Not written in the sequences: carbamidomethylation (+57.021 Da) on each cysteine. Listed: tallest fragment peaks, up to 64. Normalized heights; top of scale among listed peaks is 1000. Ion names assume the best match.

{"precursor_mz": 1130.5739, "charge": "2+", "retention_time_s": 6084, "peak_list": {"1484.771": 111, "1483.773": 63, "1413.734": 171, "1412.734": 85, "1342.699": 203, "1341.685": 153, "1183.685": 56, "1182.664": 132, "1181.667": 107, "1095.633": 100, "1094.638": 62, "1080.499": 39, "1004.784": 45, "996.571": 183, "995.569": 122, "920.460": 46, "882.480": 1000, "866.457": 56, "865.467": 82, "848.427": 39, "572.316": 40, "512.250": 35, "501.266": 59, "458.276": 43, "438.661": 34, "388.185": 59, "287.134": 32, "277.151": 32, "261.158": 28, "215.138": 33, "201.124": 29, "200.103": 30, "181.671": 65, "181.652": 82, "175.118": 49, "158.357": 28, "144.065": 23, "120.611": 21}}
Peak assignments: y1 +R = 175.118 | y4 +SPV = 458.276 | y5 +N = 572.316 | y9 = 882.480 | y10 +I = 995.569 | y11 +V = 1094.638 | y12 +S = 1181.667 | y13 +C = 1341.685 | y14 +A = 1412.734 | y15 +A = 1483.773 | b4 = 388.185 | b5 +L = 501.266 | b8 +FEA = 848.427 | y9-NH3 = 865.467 | int(AQ) = 200.103 | int(SAQ) = 287.134 | int(PGGVNS) = 512.250 | y12 13C = 1182.664 | y13 13C = 1342.699 | y15 13C = 1484.771
Match: TSAQLFEAACSVIPGGVNSPVR
Estimated confidence: near certain
PTMs: only the fixed ones | Elemental formula: C97H158N28O32S | Monoisotopic mass: 2259.1318 Da | Error: +0.7 ppm | Cleavages seen: 12 of 21 | Species: Mycobacterium tuberculosis | Neutral mass: 2259.133 Da | Order not shown by the fragments: T1-Q4, F6-E7, P14-V17, S19-V21

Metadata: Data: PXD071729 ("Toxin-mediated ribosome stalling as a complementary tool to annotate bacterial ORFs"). Organism(s): Mycobacterium tuberculosis H37Rv. Cultures induced with anhydrotetracycline 36 h, labelled with azidohomoalanine 12 h; newly synthesized proteins captured on alkyne click-chemistry resin, on-column trypsin digestion; label-free LC-MS/MS on Orbitrap Eclipse. Digestion: trypsin. Instrument: Orbitrap Eclipse.